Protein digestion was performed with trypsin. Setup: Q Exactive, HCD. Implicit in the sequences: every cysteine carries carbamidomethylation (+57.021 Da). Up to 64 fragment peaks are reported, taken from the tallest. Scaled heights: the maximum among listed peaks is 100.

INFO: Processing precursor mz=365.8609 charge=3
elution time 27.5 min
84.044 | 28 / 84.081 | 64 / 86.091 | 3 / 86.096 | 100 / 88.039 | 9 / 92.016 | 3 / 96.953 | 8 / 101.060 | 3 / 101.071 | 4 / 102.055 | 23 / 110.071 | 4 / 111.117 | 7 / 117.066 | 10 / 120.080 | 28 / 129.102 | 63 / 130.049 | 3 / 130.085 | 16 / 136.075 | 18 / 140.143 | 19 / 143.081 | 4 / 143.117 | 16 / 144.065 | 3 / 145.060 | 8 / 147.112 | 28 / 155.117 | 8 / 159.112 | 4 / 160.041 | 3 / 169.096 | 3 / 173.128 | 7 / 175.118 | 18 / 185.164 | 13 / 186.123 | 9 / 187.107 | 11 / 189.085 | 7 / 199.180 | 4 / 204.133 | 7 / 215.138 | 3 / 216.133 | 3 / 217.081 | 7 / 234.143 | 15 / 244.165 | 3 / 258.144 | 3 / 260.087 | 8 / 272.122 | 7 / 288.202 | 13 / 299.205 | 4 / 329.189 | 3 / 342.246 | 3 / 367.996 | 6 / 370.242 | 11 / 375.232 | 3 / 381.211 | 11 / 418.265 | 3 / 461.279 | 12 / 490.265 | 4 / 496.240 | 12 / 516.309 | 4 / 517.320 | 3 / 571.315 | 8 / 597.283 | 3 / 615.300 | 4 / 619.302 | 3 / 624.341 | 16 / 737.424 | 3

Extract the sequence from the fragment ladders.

The precursor ion at m/z 365.8609 carries charge 3+, so its neutral mass is 1094.561 Da.

y ions, from the C-terminus, starting at water plus a proton (19.018):
y1 147.112: +128.094 = K
y2 234.143: +87.031 = S
y3 381.211: +147.068 = F
y4 496.240: +115.029 = D
y5 597.283: +101.043 = T
Interval from the last y ion to the full peptide (MH+): 498.29 = an unassigned stretch

The b series is read from the N-terminus and starts from a proton (1.007):
b? 299.205: +298.198 = an unassigned stretch
b? 370.242: +71.037 = A

Across the two ladders, b 370.242 to the complement of y 597.283: 129.05 = E

So far the sequence reads <gap 298.198>AETDFSK, with masses in place of the unread parts.

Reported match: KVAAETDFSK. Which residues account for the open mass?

KVA accounts for the 298.198 gap (calc. 298.200).
Total: 1094.561 Da calculated, 1094.561 Da from the precursor.

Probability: 90%
Fragment assignments: immonium K-17 at 84.081; y1-18 at 129.102; y1 at 147.112; immonium E-18 at 84.044; immonium F at 120.080; immonium E at 102.055; y1-17 at 130.085; y2 at 234.143; y4 at 496.240; b4 at 370.242; y3 at 381.211; immonium D at 88.039; b3 at 299.205; y2-18 at 216.133; a4 at 342.246; y5 at 597.283